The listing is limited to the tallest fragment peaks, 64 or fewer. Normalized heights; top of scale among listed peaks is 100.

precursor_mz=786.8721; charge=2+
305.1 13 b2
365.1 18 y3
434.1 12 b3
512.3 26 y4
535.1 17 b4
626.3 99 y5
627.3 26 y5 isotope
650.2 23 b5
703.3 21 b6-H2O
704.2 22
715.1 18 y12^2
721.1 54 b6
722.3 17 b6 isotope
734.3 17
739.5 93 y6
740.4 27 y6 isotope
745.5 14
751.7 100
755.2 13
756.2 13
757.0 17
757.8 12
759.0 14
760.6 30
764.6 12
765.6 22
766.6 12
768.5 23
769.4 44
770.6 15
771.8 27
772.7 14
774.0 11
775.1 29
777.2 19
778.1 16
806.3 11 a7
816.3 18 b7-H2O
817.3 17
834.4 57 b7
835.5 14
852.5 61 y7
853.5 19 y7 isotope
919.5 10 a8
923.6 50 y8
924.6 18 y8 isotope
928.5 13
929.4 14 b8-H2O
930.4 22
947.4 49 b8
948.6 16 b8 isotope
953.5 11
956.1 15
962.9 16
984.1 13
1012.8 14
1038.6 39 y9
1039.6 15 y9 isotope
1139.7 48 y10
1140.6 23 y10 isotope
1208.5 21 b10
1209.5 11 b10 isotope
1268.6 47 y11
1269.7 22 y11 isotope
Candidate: (cam)-SC(cam)ETDALINFFAK
Probability: 0.70
Could also be: none
Neutral mass: 1571.730 Da

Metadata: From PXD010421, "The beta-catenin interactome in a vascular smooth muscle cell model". Sample origin: Rattus norvegicus. The sample: strain: A10 (ATCC CRL-1476); material: aortic vascular smooth muscle cells; medium: high glucose DMEM with 10% fetal bovine serum; treatment: rabbit serum control pull-down; extract: immunoprecipitate eluate. Protein cleavage by trypsin. These are CID spectra acquired on LTQ Orbitrap Elite. MS2 resolution: low (0.5 m/z tolerance).